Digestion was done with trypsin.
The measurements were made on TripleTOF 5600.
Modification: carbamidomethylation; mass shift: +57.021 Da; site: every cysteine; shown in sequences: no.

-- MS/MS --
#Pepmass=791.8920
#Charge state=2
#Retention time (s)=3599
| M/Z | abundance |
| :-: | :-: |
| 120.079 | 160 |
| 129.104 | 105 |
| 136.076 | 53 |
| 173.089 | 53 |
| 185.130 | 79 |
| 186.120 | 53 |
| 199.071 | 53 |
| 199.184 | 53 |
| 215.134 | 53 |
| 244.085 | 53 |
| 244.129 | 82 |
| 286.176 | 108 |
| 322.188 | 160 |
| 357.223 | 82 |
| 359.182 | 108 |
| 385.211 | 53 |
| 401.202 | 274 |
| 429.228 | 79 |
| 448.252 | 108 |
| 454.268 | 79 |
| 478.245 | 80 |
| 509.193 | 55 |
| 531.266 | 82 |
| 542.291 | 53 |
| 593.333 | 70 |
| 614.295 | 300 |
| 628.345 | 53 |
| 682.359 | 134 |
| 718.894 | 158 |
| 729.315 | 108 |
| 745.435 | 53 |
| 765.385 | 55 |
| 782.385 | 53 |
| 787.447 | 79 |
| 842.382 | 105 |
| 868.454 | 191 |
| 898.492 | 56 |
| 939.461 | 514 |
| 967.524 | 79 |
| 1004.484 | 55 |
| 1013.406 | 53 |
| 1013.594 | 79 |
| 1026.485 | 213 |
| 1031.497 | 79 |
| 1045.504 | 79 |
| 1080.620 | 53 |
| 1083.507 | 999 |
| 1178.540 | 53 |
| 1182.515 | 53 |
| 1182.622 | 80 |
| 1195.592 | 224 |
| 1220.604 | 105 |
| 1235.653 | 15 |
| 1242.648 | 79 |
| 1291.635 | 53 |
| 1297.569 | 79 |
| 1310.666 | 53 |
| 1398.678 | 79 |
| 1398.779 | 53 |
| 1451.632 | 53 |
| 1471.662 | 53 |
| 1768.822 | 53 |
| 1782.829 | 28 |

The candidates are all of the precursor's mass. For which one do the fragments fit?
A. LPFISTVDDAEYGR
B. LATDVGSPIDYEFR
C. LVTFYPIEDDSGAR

B, LATDVGSPIDYEFR. Series b and y, matched ions: 0 for A, 10 for B and 0 for C.

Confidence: 99%
Interpreted peaks: 120.079 is immonium F, 136.076 is immonium Y, 185.130 is b(2), 244.129 is internal-VGS, 286.176 is b(3), 322.188 is y(2), 401.202 is b(4), 614.295 is y(4), 729.315 is y(5), 939.461 is y(7), 1026.485 is y(8), 1083.507 is y(9), 1398.678 is y(12)